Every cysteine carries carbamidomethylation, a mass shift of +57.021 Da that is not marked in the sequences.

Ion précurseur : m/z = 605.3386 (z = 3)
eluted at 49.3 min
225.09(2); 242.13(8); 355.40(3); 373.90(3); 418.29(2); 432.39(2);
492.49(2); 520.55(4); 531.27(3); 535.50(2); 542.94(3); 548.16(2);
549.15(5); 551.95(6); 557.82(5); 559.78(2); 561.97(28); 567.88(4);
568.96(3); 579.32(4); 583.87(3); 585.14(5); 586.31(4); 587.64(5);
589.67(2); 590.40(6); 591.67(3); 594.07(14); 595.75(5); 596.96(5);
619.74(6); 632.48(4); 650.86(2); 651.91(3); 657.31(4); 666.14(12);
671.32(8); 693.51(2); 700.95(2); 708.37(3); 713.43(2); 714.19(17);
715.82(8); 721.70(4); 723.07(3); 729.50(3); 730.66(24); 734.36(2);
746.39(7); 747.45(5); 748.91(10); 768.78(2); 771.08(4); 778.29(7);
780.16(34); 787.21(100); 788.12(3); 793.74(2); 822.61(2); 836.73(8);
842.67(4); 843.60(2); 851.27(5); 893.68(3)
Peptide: IQLELN[+0.9840]QVKSEIDRK
Chance of being right: 75%
Runners-up: IQLELNQ[+0.9840]VKSEIDRK - 20%
Localization is not certain.
Fragment assignments under the best match:
m/z 242.13: b2
m/z 531.27: y4
m/z 551.95: y9^2
m/z 561.97: y14-H2O^3 or y14-NH3^3
m/z 666.14: y11^2
m/z 730.66: y12^2
m/z 787.21: y13^2

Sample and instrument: Material from Mus musculus was analysed. Soleus muscle proteins, apparently split into soluble and insoluble fractions, tryptic digestion, LC-MS/MS data-dependent acquisition on LTQ Orbitrap Elite; Mascot search against UniProt, 1% FDR; label-free quantification in Progenesis. The peptides come from proteins digested with trypsin. MS/MS on LTQ Orbitrap Elite, fragmentation by CID. Low-resolution MS/MS; allow 0.5 m/z on fragment masses.